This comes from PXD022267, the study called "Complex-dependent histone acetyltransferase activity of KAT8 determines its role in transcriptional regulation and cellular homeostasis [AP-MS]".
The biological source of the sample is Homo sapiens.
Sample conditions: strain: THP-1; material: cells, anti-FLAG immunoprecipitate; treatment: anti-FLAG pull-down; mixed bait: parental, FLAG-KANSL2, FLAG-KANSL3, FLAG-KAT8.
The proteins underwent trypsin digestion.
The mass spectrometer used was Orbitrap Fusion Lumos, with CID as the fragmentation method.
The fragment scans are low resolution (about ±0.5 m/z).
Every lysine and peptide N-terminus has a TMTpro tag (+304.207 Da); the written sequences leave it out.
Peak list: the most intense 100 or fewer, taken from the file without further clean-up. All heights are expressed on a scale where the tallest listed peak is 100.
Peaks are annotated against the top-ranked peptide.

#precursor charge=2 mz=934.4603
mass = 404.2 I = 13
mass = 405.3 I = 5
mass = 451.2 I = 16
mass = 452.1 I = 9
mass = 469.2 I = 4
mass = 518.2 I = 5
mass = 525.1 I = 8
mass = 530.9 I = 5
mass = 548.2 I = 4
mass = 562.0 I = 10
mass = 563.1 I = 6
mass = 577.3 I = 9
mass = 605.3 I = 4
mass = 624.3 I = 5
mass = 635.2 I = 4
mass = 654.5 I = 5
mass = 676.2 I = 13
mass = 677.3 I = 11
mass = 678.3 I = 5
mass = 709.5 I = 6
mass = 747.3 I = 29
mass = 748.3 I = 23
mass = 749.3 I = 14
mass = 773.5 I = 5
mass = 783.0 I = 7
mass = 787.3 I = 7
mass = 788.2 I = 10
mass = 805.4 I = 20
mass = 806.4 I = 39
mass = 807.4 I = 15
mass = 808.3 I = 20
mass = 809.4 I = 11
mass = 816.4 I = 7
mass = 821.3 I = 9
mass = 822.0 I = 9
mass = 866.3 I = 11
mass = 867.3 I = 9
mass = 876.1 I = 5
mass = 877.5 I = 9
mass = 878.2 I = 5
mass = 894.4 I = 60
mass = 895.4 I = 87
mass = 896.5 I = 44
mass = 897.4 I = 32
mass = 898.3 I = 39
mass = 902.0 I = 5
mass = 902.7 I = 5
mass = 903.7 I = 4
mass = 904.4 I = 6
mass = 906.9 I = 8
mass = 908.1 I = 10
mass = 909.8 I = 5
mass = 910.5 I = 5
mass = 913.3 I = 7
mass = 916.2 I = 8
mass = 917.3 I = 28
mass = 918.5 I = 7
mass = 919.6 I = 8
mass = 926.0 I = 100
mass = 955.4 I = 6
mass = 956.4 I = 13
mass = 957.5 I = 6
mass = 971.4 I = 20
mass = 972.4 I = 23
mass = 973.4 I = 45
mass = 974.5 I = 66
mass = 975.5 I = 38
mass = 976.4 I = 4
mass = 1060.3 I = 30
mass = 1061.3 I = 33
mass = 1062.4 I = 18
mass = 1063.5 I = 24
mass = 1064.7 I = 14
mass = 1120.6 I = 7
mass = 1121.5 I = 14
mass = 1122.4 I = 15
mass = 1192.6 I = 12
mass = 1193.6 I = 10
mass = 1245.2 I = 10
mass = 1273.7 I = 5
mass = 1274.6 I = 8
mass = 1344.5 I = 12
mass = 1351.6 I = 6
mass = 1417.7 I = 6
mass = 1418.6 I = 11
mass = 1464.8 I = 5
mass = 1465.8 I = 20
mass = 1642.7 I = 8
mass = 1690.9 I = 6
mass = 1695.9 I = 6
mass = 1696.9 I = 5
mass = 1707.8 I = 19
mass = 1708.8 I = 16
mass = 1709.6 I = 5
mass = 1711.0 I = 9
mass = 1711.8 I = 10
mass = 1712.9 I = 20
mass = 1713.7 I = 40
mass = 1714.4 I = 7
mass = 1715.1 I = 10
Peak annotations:
  525.1 y5
  624.3 y6
  808.3 y8
  971.4 y9
  635.2 b3
  1060.3 b6
  1712.9 b13
  451.2 y4-NH3
  1344.5 y12-H2O
  809.4 y8 isotope
Peptide: SNEFDYPSVGQLAH - 0.35; something unlisted - 0.65